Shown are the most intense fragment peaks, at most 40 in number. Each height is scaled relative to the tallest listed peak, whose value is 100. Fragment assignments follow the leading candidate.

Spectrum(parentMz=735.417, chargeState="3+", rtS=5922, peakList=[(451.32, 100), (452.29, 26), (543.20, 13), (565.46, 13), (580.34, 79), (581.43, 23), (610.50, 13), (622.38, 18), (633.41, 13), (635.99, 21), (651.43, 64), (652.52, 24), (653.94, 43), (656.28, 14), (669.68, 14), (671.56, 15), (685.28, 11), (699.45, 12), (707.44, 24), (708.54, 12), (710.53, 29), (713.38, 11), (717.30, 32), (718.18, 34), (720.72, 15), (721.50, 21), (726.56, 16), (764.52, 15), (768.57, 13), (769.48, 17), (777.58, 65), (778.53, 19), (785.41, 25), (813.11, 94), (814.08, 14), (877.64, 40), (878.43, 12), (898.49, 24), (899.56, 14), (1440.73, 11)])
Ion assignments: [(451.32, "y1"), (580.34, "y2"), (651.43, "y3"), (764.52, "y4"), (610.50, "y9++"), (653.94, "y10++"), (710.53, "y11++"), (785.41, "b7"), (898.49, "b8"), (671.56, "b13++"), (1440.73, "b14"), (777.58, "b15++"), (813.11, "b16++"), (877.64, "b17++"), (633.41, "y3-H2O"), (768.57, "b15-H2O++"), (452.29, "y1 13C"), (581.43, "y2 13C"), (652.52, "y3 13C"), (899.56, "b8 13C")]
Hits:
* LELSDNIISGGLEVLAEK(+304.21) [0.90]
Calculated monoisotopic mass: 2203.2272 Da
Bond coverage: 8 of 17
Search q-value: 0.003
Protein: Acidic leucine-rich nuclear phosphoprotein 32 family member E (ANP32E, Q9BTT0)

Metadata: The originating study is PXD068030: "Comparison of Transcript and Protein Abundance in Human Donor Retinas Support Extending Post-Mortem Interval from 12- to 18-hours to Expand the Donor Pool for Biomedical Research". The sample derives from Homo sapiens. Sample conditions: material: retina (macular punch inferior to fovea); mixed in multiplex: post-mortem interval 12 h and 18 h, 7 donors; fraction: high pH fraction 24% acetonitrile. Proteins were proteolysed with trypsin. The instrument was Orbitrap Eclipse, and the fragmentation method was CID. Fragment tolerance: 0.5 m/z.